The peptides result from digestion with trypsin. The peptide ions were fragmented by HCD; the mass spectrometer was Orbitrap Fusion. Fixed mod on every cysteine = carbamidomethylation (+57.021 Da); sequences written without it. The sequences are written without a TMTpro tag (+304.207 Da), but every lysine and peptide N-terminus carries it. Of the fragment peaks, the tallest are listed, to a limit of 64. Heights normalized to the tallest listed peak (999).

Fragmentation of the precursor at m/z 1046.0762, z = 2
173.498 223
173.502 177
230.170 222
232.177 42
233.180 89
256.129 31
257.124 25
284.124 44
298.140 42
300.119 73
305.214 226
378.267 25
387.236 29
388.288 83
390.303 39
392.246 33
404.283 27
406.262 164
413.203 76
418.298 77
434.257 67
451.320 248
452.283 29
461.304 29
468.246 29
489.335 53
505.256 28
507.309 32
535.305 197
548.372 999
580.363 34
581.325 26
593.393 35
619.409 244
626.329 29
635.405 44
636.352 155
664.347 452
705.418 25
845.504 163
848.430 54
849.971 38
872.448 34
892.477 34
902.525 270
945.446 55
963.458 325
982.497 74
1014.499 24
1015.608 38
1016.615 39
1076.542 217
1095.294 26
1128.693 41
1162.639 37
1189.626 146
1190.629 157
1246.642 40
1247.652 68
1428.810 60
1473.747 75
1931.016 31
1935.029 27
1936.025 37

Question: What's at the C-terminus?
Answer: K, lysine.

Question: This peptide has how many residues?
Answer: 14 amino acid residues.

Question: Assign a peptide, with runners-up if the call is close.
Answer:
#1 TEEPSDLIGPEAPK (confidence 0.99)

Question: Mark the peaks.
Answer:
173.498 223 unassigned
173.502 177 unassigned
230.170 222 unassigned
232.177 42 unassigned
233.180 89 unassigned
256.129 31 unassigned
257.124 25 unassigned
284.124 44 int GPE
298.140 42 int PEA
300.119 73 int PSD
305.214 226 cleaved tag
378.267 25 a1
387.236 29 unassigned
388.288 83 unassigned
390.303 39 unassigned
392.246 33 unassigned
404.283 27 unassigned
406.262 164 b1
413.203 76 int PSDL
418.298 77 unassigned
434.257 67 unassigned
451.320 248 y1
452.283 29 unassigned
461.304 29 unassigned
468.246 29 unassigned
489.335 53 unassigned
505.256 28 unassigned
507.309 32 a2
535.305 197 b2
548.372 999 y2
580.363 34 unassigned
581.325 26 unassigned
593.393 35 unassigned
619.409 244 y3
626.329 29 unassigned
635.405 44 unassigned
636.352 155 a3
664.347 452 b3
705.418 25 unassigned
845.504 163 y5
848.430 54 b5
849.971 38 unassigned
872.448 34 unassigned
892.477 34 unassigned
902.525 270 y6
945.446 55 b6-H2O
963.458 325 b6
982.497 74 unassigned
1014.499 24 unassigned
1015.608 38 y7
1016.615 39 y7 M+1
1076.542 217 b7
1095.294 26 unassigned
1128.693 41 y8
1162.639 37 unassigned
1189.626 146 b8
1190.629 157 b8 M+1
1246.642 40 b9
1247.652 68 unassigned
1428.810 60 unassigned
1473.747 75 unassigned
1931.016 31 unassigned
1935.029 27 unassigned
1936.025 37 unassigned